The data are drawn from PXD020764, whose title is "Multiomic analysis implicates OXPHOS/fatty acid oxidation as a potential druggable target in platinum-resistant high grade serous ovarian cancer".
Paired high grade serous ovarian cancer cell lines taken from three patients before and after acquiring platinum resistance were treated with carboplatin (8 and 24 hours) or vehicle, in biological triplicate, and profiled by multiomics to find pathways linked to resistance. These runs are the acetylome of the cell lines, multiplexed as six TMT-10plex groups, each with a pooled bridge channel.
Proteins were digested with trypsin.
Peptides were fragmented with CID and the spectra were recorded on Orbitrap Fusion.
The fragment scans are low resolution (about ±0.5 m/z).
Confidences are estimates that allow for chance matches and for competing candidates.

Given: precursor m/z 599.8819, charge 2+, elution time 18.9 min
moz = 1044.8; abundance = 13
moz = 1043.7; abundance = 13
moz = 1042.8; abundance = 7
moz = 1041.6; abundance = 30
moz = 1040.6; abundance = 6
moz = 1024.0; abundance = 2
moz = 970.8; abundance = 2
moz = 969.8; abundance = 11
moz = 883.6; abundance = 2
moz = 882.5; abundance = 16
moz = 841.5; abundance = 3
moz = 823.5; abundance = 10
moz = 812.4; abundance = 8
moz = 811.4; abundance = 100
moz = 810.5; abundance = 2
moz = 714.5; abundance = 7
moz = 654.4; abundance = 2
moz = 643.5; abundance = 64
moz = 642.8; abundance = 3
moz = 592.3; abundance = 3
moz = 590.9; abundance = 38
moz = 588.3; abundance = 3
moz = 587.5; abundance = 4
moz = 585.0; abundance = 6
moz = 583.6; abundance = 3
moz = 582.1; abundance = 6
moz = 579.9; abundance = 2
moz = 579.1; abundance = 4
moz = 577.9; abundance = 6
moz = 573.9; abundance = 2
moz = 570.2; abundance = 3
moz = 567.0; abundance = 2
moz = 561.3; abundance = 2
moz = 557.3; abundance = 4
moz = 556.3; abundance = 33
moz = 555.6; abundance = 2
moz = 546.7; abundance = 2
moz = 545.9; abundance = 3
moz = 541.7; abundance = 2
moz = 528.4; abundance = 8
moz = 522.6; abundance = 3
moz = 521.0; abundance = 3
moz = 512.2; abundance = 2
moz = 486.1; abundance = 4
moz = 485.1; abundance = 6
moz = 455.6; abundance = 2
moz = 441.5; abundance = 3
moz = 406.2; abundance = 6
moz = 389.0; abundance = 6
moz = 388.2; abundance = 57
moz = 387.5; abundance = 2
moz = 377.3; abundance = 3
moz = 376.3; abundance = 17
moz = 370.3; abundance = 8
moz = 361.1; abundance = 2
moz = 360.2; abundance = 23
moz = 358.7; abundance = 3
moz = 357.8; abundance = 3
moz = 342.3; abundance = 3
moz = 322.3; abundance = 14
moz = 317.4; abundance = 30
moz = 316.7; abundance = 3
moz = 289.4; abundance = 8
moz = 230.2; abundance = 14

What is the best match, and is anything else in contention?
[TMT6plex]-SAPAPK[Acetyl]K[TMT6plex], probability 0.99

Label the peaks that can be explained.
y1 +K[TMT6plex] = 376.3 | y3 +PK[Acetyl] = 643.5 | y4 +A = 714.5 | y4^2 = 357.8 | y5 +P = 811.4 | y5^2 = 406.2 | y6 +A = 882.5 | b1 +[TMT6plex]-S = 317.4 | b2 +A = 388.2 | b4 +PA = 556.3 | b6 +PK[Acetyl] = 823.5 | b2-H2O = 370.3 | a2 = 360.2 | p-H2O^2 = 590.9 | y1 M+1 = 377.3 | b4 M+1 = 557.3 | y5 M+1 = 812.4 | y6 M+1 = 883.6

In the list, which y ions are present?
y1, y3, y4, y5 and y6.